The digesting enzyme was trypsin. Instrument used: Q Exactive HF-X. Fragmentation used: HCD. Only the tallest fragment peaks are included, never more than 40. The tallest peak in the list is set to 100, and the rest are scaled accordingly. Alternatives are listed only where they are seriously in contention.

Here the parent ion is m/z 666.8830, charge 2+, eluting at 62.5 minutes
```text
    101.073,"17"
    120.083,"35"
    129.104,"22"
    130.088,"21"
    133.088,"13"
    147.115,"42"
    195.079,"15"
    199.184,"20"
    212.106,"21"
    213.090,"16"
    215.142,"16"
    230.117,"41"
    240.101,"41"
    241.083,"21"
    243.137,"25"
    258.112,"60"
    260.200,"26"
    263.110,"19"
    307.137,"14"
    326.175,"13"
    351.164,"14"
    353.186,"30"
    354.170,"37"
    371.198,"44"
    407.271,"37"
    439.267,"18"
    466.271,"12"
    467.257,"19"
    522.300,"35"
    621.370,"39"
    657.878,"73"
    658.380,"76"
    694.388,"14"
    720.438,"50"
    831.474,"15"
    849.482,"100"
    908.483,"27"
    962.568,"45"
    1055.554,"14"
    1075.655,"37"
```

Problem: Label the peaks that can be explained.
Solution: 147.115 y1 +K | 260.200 y2 +L | 407.271 y3 +F | 522.300 y4 +D | 621.370 y5 +V | 720.438 y6 +V | 849.482 y7 +E | 962.568 y8 +I | 1075.655 y9 +L | 258.112 b2 +QE | 371.198 b3 +L | 129.104 y1-18 | 130.088 y1-17 | 831.474 y7-18 | 240.101 b2-18 | 241.083 b2-17 | 353.186 b3-18 | 354.170 b3-17 | 466.271 b4-18 | 467.257 b4-17 | 694.388 b6-18 | 908.483 b8-18 | 1055.554 b9-18 | 101.073 a1 | 230.117 a2 | 657.878 p-18^2 | 215.142 int(EL-28) | 243.137 int(EL) | 120.083 imm. F | 658.380 p-18^2 iso1

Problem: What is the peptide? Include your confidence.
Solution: QELIEVVDFLK
ID confidence: 0.99

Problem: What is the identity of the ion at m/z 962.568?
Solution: The ion y8 gives the peak at m/z 962.568; it corresponds to the last 8 residues (IEVVDFLK), charge 1+.

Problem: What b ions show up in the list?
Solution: b2 and b3.